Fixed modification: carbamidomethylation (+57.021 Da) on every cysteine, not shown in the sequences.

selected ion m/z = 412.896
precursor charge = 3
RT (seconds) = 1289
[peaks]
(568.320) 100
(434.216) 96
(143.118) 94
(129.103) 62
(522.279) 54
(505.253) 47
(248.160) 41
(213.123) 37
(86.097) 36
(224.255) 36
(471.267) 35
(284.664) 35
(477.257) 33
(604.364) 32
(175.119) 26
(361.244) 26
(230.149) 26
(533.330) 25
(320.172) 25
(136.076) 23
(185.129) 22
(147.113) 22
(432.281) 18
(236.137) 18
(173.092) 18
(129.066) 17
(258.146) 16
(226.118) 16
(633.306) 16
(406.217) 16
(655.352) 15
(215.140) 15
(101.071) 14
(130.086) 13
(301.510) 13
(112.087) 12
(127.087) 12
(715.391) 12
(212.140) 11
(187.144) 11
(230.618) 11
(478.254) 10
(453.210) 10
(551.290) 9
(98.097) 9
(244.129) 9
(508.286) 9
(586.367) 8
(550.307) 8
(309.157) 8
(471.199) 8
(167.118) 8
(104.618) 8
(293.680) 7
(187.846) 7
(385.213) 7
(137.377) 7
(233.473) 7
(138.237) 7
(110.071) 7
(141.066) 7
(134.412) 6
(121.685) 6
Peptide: RYNAQATALTK
Est. probability: 0.99
Other contenders: nothing close
Intensity explained: 45% | Bonds covered: 9 of 10 | Order taken from the database: R1-Y2
Annotated peaks: 86.097 imm. L/I; 101.071 imm. Q; 112.087 imm. R-NH3; 129.103 y1-H2O+; 130.086 y1-NH3+; 136.076 imm. Y; 147.113 y1+; 226.118 internal ATA-H2O; 230.149 y2-H2O+; 244.129 internal ATA; 248.160 y2+; 293.680 y6-H2O++; 320.172 b2+; 361.244 y3+; 406.217 a3+; 432.281 y4+; 434.216 b3+; 477.257 a4+; 505.253 b4+; 533.330 y5+; 604.364 y6+; 633.306 b5+; 715.391 y7-NH3+

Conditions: The sample is from Streptomyces peucetius subsp. caesius. The digest was prepared with trypsin. Spectra were acquired by HCD fragmentation; the instrument was Q Exactive HF.